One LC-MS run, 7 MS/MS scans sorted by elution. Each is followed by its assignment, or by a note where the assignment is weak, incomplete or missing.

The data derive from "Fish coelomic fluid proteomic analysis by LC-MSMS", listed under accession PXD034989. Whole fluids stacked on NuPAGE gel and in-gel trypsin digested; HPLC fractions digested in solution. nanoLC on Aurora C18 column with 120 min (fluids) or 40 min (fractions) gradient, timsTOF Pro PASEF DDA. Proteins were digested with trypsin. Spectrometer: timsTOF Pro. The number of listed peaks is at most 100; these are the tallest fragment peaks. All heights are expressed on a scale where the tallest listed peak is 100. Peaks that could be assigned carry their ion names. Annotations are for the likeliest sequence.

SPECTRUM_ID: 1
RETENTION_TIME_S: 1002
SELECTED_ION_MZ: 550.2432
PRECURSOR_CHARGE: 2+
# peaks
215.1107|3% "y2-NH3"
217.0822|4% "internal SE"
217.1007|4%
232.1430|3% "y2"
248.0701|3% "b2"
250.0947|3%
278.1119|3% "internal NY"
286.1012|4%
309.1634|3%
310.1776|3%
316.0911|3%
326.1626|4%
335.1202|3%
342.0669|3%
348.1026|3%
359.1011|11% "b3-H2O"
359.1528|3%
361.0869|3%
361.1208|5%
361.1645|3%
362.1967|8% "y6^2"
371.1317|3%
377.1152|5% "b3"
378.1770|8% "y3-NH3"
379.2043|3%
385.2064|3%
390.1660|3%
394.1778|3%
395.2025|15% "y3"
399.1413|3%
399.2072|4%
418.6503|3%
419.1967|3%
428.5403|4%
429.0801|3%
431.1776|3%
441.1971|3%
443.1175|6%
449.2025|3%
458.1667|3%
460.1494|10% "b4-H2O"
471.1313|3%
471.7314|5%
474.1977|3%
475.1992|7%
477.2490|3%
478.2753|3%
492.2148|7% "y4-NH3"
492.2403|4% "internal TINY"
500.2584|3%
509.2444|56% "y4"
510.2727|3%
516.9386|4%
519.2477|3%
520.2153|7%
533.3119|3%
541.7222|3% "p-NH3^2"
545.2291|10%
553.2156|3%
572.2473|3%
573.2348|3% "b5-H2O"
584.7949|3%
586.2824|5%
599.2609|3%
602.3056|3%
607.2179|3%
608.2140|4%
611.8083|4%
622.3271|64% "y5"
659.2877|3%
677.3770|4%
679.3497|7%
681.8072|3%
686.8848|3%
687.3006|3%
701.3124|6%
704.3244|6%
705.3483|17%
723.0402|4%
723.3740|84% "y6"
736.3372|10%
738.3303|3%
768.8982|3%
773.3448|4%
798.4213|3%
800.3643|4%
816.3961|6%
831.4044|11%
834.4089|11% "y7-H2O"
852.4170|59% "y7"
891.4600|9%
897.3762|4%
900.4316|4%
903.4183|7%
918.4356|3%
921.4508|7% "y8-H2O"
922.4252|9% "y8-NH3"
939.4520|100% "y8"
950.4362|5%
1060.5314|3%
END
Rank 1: C[Carbamidomethyl]SETINYGR
Match confidence: 75%
Alternative assignments: C[Carbamidomethyl]SETLNYGR (20%)
The sequence fits with Ile and with Leu.

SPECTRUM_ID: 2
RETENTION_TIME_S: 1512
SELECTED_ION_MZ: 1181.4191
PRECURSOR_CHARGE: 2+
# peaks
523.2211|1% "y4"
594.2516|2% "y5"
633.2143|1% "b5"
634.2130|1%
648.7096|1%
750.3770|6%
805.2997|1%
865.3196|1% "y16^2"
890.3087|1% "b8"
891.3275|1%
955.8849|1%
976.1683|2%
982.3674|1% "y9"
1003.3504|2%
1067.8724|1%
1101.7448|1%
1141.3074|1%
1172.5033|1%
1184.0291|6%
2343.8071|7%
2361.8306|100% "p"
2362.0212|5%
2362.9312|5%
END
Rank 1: DLEC[Carbamidomethyl]DGEAQC[Carbamidomethyl]SDGSDEAEC[Carbamidomethyl]SK
Match confidence: 90%

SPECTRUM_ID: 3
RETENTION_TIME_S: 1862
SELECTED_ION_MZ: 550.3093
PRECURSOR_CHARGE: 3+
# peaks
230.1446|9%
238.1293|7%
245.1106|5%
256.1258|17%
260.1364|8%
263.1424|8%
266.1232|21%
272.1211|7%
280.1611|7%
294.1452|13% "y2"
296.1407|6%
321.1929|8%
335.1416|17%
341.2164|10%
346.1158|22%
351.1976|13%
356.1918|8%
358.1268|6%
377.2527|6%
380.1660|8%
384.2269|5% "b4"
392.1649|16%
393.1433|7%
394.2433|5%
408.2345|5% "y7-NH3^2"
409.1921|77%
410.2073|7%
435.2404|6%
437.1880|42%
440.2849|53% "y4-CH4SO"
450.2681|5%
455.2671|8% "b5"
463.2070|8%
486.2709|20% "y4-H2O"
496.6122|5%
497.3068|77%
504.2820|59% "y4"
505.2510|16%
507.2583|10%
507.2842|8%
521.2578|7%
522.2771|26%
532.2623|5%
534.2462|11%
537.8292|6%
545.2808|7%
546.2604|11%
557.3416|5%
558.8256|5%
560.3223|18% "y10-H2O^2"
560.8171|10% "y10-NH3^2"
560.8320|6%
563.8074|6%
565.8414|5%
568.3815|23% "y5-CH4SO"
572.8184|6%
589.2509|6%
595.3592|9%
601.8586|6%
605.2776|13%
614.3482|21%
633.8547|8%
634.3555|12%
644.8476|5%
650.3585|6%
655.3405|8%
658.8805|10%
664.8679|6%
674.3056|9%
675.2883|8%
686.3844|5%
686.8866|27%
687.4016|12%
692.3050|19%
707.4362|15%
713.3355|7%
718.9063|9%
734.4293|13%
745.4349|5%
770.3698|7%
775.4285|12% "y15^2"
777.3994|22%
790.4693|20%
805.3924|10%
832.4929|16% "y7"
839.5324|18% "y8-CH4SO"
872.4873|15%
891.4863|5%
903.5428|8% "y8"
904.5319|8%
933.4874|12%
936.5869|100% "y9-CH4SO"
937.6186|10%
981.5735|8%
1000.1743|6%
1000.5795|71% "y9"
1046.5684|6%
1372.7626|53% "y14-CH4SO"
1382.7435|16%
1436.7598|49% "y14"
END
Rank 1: VLGNAGHPASLKPIM[Oxidation]K
Match confidence: 99%

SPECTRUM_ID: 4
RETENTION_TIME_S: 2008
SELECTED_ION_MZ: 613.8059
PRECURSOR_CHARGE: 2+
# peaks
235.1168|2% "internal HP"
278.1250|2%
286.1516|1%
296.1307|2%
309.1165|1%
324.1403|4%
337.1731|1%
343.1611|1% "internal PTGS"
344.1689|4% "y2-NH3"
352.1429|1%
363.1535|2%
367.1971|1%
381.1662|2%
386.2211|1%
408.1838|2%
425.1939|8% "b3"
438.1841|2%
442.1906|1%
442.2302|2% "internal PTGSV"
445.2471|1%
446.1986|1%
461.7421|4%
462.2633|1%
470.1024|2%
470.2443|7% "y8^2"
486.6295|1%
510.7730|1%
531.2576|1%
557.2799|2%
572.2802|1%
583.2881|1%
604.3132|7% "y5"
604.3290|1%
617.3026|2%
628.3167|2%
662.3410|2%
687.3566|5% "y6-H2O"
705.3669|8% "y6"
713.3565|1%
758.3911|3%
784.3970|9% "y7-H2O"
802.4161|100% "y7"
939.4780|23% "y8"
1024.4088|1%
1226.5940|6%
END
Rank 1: TWHPTGSVWR
Match confidence: 90%

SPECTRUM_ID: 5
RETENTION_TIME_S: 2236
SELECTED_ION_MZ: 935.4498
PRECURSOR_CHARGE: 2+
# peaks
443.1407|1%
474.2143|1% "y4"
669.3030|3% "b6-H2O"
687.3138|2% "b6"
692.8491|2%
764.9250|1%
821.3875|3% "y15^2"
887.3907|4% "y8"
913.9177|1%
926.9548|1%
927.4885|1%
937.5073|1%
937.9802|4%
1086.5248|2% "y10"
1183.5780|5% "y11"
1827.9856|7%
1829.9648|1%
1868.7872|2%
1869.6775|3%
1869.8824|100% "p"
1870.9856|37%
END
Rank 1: LDEESLPAKPGVC[Carbamidomethyl]PDDK
Match confidence: 90%

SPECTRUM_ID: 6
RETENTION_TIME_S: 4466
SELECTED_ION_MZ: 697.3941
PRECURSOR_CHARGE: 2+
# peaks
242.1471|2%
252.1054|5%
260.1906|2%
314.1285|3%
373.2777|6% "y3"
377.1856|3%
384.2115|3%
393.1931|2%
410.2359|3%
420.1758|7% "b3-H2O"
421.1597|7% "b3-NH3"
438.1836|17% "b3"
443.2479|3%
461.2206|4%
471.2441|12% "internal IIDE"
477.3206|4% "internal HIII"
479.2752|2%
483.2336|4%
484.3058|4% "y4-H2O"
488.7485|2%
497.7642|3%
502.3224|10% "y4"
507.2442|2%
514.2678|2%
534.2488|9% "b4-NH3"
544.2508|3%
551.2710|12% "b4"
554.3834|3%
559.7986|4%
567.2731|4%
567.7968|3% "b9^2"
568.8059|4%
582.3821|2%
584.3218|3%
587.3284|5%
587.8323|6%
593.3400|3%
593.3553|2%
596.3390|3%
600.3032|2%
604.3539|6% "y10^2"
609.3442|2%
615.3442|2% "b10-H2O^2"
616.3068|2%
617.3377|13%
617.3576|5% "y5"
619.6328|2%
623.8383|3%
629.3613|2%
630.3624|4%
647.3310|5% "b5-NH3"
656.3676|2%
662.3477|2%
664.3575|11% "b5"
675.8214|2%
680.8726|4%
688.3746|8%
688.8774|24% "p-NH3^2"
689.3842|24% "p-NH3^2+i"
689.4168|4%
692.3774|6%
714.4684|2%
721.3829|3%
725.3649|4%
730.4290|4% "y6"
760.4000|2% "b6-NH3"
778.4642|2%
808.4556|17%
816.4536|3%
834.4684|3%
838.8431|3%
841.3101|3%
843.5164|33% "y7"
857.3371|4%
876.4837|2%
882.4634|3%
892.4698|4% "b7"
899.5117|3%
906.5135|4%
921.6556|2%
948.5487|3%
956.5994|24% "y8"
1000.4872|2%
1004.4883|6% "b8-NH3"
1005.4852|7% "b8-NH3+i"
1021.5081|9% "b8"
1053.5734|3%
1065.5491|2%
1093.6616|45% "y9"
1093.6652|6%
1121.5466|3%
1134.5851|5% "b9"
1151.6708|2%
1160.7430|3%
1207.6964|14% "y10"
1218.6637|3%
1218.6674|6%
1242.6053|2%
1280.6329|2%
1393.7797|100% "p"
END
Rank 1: WNHIIIDELLK
Match confidence: 99%

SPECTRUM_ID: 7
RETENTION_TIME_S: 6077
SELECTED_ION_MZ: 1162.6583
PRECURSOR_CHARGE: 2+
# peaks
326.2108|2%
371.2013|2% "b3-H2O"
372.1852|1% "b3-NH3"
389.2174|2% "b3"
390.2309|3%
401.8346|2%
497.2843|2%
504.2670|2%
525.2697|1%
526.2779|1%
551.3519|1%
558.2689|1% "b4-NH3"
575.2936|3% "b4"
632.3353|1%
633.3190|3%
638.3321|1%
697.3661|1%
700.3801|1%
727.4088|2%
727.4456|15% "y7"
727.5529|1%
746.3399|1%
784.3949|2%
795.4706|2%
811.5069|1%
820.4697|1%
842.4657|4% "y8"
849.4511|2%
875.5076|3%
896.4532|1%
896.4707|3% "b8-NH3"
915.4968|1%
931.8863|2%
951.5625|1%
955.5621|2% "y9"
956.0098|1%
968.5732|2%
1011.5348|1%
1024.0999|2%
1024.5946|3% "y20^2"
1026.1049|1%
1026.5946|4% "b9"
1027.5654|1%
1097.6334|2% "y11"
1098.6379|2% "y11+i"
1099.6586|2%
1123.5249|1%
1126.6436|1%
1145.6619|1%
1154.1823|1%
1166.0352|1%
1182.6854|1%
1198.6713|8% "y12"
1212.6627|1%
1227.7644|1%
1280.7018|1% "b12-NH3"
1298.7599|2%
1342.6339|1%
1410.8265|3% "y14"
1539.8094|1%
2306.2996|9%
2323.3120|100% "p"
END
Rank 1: QFLWGPALLVTAALDPGVTVVR picked at isotope +1
Match confidence: 70%
Alternative assignments: QFLWGPALLVTAALDPVRTQK (15%)
More than one peptide fits the precursor and some of the fragments.